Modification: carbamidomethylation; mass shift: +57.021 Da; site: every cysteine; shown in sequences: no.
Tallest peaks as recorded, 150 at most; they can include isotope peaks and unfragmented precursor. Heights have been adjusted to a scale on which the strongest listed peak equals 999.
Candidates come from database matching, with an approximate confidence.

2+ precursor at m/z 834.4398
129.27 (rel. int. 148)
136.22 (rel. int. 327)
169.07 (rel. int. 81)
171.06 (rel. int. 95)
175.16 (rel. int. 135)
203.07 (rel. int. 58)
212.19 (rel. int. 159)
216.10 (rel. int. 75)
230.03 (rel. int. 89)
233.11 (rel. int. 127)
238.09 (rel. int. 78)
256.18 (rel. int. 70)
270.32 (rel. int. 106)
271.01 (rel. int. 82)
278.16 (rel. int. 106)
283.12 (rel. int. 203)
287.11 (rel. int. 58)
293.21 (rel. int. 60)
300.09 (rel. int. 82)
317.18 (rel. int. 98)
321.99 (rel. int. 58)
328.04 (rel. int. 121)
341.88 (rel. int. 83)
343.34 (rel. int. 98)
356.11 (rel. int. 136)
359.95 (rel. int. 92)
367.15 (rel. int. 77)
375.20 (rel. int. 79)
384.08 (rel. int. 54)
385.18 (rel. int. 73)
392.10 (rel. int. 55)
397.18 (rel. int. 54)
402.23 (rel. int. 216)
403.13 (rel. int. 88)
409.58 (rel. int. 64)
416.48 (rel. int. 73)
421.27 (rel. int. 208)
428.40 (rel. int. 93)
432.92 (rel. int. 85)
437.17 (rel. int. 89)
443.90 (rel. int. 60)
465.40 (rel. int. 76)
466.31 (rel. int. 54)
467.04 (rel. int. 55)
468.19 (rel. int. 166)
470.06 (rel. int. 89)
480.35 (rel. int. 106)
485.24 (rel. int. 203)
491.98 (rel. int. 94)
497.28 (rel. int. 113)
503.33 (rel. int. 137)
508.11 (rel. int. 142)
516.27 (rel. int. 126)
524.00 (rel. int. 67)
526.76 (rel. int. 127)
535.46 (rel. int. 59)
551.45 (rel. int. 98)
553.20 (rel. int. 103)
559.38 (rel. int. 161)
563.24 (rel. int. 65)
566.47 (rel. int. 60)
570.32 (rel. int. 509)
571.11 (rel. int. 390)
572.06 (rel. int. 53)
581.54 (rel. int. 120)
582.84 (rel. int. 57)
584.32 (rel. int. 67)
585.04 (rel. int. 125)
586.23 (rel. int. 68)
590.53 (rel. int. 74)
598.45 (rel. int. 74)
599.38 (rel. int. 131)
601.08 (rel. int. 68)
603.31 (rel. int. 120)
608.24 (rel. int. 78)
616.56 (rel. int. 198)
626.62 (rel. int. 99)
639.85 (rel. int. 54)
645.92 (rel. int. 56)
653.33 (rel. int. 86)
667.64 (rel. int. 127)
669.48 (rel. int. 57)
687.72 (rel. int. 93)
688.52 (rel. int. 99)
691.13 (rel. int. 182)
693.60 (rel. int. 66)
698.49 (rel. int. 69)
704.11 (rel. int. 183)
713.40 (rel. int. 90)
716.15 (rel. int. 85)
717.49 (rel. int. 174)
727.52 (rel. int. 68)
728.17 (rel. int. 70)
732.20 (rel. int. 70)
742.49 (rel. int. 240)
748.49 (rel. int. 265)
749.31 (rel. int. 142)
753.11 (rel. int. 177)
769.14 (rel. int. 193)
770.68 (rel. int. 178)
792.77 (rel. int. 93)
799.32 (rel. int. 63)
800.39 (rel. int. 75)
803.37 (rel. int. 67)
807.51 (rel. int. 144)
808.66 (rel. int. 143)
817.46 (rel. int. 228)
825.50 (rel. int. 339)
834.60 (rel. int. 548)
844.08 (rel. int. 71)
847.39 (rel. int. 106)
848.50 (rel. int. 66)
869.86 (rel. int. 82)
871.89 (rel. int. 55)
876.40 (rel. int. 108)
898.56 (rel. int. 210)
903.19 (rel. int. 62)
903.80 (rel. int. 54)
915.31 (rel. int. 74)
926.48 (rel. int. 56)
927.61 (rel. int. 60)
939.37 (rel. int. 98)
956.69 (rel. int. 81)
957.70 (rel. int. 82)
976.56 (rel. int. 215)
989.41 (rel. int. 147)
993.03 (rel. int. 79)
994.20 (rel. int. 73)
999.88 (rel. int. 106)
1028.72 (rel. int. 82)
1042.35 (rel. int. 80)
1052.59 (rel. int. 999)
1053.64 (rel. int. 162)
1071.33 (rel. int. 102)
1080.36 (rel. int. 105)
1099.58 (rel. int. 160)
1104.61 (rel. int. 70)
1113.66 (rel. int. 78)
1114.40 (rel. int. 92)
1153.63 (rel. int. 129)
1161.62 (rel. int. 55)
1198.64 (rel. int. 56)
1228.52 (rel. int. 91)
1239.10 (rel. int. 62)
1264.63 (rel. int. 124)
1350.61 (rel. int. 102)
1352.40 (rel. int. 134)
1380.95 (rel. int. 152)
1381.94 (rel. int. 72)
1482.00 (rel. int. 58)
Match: TANDLTPGQTVPLQGR 99%
PTMs: none
Calculated monoisotopic mass: 1666.8638 Da
Error: +0.7 ppm
Share of listed intensity explained: 23%
Bond coverage: 10 of 15
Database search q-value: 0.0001
Peaks accounted for: 175.16 = y1, 270.32 = b3-NH3, 287.11 = b3, 343.34 = y3-NH3, 385.18 = b4-NH3, 402.23 = b4, 497.28 = b5-H2O, 570.32 = y5, 598.45 = b6-H2O, 599.38 = b6-NH3, 616.56 = b6, 669.48 = y6, 713.40 = b7, 748.49 = y14²⁺, 770.68 = y7, 825.50 = precursor-H2O²⁺, 898.56 = y8 or b9, 1052.59 = y10, 1053.64 = y10 iso1, 1153.63 = y11

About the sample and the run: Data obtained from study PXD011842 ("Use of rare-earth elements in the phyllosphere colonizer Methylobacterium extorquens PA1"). The analysed material came from Methylorubrum extorquens PA1. Recorded for this sample: strain: PA1; material: bacterial cells; setting: in planta (Arabidopsis thaliana phyllosphere). Protease for the digest: trypsin. Instrument: Orbitrap Fusion, HCD. Fragment masses are of low resolution, good to about 0.5 m/z.